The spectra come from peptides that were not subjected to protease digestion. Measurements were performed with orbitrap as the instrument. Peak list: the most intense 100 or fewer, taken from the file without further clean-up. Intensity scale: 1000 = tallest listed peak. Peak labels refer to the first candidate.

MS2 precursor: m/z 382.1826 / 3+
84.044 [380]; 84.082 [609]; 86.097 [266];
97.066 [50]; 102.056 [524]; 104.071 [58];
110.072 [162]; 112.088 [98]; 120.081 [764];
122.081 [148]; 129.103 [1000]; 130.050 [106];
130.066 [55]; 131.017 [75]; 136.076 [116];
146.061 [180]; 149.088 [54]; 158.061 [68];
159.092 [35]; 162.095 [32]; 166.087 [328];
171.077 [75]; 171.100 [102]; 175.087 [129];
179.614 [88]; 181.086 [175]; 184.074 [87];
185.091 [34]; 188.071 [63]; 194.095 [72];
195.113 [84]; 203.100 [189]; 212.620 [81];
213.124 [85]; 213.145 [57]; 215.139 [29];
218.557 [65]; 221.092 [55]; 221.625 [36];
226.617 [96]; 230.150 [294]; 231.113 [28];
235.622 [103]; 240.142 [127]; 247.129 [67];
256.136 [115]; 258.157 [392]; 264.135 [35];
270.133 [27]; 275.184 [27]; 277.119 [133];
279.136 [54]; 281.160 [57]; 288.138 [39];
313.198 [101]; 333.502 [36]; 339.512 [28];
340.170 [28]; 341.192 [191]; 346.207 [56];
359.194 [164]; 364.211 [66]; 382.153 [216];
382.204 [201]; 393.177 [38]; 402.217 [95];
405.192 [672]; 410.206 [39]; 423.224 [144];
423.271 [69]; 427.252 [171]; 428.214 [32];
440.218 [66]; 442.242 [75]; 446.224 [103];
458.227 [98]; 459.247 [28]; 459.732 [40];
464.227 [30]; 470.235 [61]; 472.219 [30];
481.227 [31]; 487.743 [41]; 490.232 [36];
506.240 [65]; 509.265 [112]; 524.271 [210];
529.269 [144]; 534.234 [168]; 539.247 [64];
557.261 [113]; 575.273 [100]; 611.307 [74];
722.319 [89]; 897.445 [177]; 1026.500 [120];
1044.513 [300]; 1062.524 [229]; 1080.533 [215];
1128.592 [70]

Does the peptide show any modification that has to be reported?
Yes, the following: oxidation on M3.

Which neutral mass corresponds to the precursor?
It comes to 1143.526 Da, via (m/z − 1.00728) × 3.

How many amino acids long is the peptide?
The peptide is 9 residues long.

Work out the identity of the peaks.
- 166.087: y1
- 423.224: y3
- 524.271: y4
- 611.307: y5
- 258.157: b2
- 405.192: b3
- 203.100: b3^2+
- 534.234: b4
- 722.319: b6
- 490.232: b8^2+
- 277.119: y2-H2O
- 240.142: b2-H2O
- 341.192: b3-CH4SO
- 194.095: b3-H2O^2+
- 470.235: b4-CH4SO
- 481.227: b8-H2O^2+
- 506.240: a4
- 359.194: internal-TKE
- 446.224: internal-ESTK
- 84.044: imm. E-H2O
- 84.082: imm. K-NH3
- 102.056: imm. E
- 112.088: imm. R-NH3
- 120.081: imm. F

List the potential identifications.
{"RTM(+15.99)ESTKEF": "99%"}

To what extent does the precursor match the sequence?
We calculate m/z 382.1816, so the error is +2.6 ppm.

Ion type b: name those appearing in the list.
b2, b3, b4, b6 and b8.

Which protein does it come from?
UDP-N-acetylhexosamine pyrophosphorylase (UAP1, Q16222), residues 169 to 177.

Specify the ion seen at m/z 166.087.
Ion: y1. m/z: 166.087. Corresponds to the last residue (F), charge 1+.